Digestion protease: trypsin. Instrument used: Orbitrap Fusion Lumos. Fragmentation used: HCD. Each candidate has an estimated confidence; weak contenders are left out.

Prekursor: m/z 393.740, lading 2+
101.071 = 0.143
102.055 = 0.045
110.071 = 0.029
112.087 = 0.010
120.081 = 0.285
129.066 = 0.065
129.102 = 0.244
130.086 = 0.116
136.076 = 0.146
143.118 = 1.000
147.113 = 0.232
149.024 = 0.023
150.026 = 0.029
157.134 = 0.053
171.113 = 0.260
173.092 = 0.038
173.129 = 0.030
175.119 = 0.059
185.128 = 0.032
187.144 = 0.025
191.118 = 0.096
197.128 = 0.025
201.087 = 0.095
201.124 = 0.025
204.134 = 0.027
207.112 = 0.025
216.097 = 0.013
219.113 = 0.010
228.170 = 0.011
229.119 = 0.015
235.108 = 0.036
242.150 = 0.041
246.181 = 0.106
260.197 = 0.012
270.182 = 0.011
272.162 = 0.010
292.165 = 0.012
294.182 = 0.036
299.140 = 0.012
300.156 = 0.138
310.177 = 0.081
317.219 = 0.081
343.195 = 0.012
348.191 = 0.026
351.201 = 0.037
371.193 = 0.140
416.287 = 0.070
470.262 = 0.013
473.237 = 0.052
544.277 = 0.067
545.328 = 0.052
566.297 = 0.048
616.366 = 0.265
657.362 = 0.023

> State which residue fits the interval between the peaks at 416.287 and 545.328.
Peak-to-peak difference 129.041; matches glutamate (E), residue mass 129.043.

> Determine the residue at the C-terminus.
Residue: lysine (K).

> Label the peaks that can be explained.
147.11 y1, 246.18 y2, 317.22 y3, 416.29 y4, 545.33 y5, 616.37 y6, 171.11 b2, 242.15 b3, 371.19 b4, 470.26 b5, 129.10 y1-18, 130.09 y1-17, 228.17 y2-18, 143.12 a2, 343.20 a4, 157.13 int. LA-28, 173.09 int. AE-28, 185.13 int. LA, 201.09 int. AE, 201.12 int. EV-28, 229.12 int. EV, 270.18 int. VAV, 300.16 int. AEV, 102.06 E immonium

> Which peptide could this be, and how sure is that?
GLAEVAVK
Confidence in the match: 99%
Alternative assignments: none close

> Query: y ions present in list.
y1, y2, y3, y4, y5 and y6.